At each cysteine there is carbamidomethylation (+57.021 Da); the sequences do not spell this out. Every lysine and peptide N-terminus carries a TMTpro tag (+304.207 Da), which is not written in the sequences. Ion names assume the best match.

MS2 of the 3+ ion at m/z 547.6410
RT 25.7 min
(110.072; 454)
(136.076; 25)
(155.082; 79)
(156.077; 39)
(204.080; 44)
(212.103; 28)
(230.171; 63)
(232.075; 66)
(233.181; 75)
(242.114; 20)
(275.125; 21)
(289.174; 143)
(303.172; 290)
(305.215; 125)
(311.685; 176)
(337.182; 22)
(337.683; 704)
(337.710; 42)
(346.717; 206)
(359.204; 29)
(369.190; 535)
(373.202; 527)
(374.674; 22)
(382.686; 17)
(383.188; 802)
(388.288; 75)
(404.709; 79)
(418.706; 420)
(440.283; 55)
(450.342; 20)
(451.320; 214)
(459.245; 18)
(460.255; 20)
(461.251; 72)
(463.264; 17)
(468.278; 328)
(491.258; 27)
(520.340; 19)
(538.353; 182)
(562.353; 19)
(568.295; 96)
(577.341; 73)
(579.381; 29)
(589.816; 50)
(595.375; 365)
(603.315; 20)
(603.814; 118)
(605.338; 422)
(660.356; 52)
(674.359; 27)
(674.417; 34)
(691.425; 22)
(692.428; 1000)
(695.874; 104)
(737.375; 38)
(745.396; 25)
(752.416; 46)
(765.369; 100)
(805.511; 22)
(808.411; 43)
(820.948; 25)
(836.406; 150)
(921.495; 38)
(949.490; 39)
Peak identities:
692.43 y4
383.19 b3^2
110.07 imm H
605.34 b2
418.71 b4^2
595.38 y3
468.28 b1
303.17 b2^2
451.32 y1
346.72 y4^2
538.35 y2
836.41 b4
305.22 tag ion
765.37 b3
155.08 int. PG
577.34 a2
232.08 int. CA
440.28 a1
204.08 int. CA-CO
808.41 a4
337.71 y4-H2O^2
949.49 b5
737.38 a3
921.50 a5
674.42 y4-H2O
136.08 imm Y
805.51 y5
242.11 int. PGS
520.34 y2-H2O
Peptide candidates:
#1 YHCAIPGSK [99%]
Modified residues: only the fixed ones | Elemental formula: C61[13C]14H119N15[15N]4O19S | Precursor error: +0.6 ppm | Matched intensity: 63% | Bonds covered: 8 of 8 | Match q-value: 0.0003

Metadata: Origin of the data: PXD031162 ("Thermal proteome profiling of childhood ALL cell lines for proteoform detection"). The sample was sourced from Homo sapiens. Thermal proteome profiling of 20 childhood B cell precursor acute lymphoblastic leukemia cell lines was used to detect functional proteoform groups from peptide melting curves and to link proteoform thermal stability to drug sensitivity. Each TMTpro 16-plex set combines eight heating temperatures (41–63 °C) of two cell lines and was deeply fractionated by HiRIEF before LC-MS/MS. Recorded for this sample: material: cells; health: childhood B cell precursor acute lymphoblastic leukemia; extract: soluble protein after heat treatment; fraction: 57. Proteins were subjected to digestion with trypsin. MS instrument: Q Exactive HF | fragmentation: HCD.